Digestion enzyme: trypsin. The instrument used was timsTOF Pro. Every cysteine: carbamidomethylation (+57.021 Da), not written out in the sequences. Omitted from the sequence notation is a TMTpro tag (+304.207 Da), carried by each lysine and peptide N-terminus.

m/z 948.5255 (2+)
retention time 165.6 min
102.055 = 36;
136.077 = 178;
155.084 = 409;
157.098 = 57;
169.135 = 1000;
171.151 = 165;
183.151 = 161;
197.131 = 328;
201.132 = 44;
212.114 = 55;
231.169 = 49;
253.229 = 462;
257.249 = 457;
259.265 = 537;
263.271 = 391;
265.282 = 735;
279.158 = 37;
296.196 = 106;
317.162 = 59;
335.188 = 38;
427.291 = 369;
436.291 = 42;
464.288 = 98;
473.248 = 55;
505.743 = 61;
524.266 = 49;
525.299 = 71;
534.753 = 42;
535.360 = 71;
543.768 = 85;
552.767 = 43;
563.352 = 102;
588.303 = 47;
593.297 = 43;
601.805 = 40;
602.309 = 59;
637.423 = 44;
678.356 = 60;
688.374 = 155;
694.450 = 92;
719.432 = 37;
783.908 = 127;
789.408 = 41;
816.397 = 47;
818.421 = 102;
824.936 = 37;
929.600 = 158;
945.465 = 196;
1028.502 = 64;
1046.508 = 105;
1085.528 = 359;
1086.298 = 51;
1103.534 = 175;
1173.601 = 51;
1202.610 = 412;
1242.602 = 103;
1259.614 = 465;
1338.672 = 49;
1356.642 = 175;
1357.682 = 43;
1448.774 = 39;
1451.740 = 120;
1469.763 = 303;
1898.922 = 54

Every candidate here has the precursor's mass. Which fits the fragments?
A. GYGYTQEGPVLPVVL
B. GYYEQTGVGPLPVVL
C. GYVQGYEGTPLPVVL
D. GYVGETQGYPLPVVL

B (GYYEQTGVGPLPVVL).

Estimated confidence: 99%
Matched peaks: {"231.169": "y2", "427.291": "y4", "637.423": "y6", "694.450": "y7", "525.299": "b2", "688.374": "b3", "945.465": "b5", "1046.508": "b6", "1103.534": "b7", "1202.610": "b8", "1259.614": "b9", "1469.763": "b11", "1028.502": "b6-H2O", "1085.528": "b7-H2O", "1242.602": "b9-NH3", "1338.672": "b10-H2O", "1451.740": "b11-H2O", "296.196": "int. PVV", "102.055": "immonium E", "136.077": "immonium Y"}